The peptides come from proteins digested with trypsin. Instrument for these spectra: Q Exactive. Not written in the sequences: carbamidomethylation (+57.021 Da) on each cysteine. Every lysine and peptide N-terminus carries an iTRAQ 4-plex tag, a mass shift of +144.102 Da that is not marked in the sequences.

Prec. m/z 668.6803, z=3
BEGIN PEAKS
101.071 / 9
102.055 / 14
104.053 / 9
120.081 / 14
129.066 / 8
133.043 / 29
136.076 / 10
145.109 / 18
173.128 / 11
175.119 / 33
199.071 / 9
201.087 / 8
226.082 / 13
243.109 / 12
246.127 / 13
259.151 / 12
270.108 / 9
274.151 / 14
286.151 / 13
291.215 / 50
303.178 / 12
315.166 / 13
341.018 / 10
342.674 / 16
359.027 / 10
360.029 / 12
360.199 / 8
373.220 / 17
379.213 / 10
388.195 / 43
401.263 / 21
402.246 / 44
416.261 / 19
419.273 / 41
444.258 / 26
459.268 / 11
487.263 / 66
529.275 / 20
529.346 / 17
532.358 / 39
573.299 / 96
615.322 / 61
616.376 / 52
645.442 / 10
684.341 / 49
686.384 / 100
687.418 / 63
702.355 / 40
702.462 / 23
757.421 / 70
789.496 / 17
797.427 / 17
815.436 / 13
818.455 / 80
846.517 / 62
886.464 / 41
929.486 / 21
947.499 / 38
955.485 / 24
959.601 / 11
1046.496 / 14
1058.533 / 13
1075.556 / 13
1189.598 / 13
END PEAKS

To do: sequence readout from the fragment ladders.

Precursor at m/z 668.6803 and 3+, hence neutral mass 2003.019 Da.

y series (read from the C-terminus; start 19.018, water plus a proton):
y1 175.119: +156.101 = R
y2 303.178: +128.059 = Q
y3 416.261: +113.083 = L/I
y4 529.346: +113.085 = L/I
y5 616.376: +87.030 = S
y6 687.418: +71.042 = A
y7 818.455: +131.037 = M
y8 947.499: +129.044 = E
y9 1075.556: +128.057 = Q
y10 1189.598: +114.042 = N
From the last y ion to the intact peptide (MH+): 814.43 = a stretch that the mass alone does not identify

b-ion series, N-terminus onward, starting at 1.007 (a proton):
b1 259.151: +258.144 = N with the terminal +144.10
b2 388.195: +129.044 = E
b3 487.263: +99.068 = V
b4 615.322: +128.059 = Q
b5 702.355: +87.033 = S
b6 815.436: +113.081 = L/I
b7 929.486: +114.050 = N

The assignment is NEVQSLNQEMASLLQR, and calculation gives its mass as 2003.023 Da. Caveat: nothing in these steps tells L from I.

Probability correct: 99%
Peaks accounted for: 175.119 = y1 | 303.178 = y2 | 416.261 = y3 | 529.346 = y4 | 616.376 = y5 | 687.418 = y6 | 818.455 = y7 | 947.499 = y8 | 1075.556 = y9 | 1189.598 = y10 | 259.151 = b1 | 388.195 = b2 | 487.263 = b3 | 615.322 = b4 | 702.355 = b5 | 815.436 = b6 | 929.486 = b7 | 286.151 = y2-17 | 1058.533 = y9-17 | 529.275 = y9-18^2 | 684.341 = b5-18 | 797.427 = b6-18 | 360.199 = a2 | 459.268 = a3 | 243.109 = int. NQ | 315.166 = int. VQS | 101.071 = imm Q | 102.055 = imm E | 104.053 = imm M | 145.109 = whole tag